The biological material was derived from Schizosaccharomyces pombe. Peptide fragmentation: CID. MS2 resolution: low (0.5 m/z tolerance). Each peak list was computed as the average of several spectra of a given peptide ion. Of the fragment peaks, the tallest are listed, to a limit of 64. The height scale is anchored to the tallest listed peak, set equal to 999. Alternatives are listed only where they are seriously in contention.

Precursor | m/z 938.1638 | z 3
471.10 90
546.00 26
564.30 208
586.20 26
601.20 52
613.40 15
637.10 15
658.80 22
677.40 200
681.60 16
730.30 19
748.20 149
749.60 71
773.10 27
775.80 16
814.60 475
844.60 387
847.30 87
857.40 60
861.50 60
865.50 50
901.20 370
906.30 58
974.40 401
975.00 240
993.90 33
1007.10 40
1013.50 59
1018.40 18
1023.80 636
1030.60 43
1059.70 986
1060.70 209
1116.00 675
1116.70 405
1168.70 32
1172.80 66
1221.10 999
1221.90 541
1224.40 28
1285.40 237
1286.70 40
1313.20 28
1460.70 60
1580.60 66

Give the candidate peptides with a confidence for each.
ELEPILAVFINLIQESAAFEDHVSK, 0.99

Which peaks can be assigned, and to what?
  546.00 y10++
  564.30 b5-H2O
  748.20 b7-H2O
  814.60 y22+++
  844.60 y15++
  847.30 b8-H2O
  861.50 y7
  865.50 b8
  901.20 y16++
  974.40 y17++
  1023.80 y18++
  1059.70 y19++
  1116.00 y20++
  1172.80 y21++
  1221.10 y22++
  1285.40 y23++
  1460.70 y13

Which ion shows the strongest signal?
The peak at m/z 1221.10 is y22++: the last 22 residues (PILAVFINLIQESAAFEDHVSK), charge 2+.